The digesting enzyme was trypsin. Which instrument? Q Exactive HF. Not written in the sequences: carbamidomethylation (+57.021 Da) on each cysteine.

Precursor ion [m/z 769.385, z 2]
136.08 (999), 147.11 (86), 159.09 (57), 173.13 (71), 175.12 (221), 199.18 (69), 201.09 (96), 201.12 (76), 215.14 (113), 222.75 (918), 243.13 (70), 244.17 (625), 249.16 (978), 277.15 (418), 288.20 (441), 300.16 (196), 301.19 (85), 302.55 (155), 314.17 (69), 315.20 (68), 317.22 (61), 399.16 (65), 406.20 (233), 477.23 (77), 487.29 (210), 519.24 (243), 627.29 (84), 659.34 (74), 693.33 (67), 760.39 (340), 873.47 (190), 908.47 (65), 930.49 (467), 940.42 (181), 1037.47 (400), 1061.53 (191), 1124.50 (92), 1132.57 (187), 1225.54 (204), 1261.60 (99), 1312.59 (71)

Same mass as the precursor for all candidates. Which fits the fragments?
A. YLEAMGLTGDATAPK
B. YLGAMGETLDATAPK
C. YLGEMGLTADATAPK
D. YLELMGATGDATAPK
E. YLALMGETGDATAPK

It is A, YLEAMGLTGDATAPK.

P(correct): 0.99
Labelled peaks:
ion	m/z
immonium Y	136.08
y1+	147.11
int. EA	201.09
int. LT	215.14
int. LE	243.13
y2+	244.17
a2+	249.16
b2+	277.15
int. LEA	314.17
y3+	315.20
b3+	406.20
b4+	477.23
y5+	487.29
y7+	659.34
y8+	760.39
y9+	873.47
y10+	930.49
y11+	1061.53
y12+	1132.57
y13+	1261.60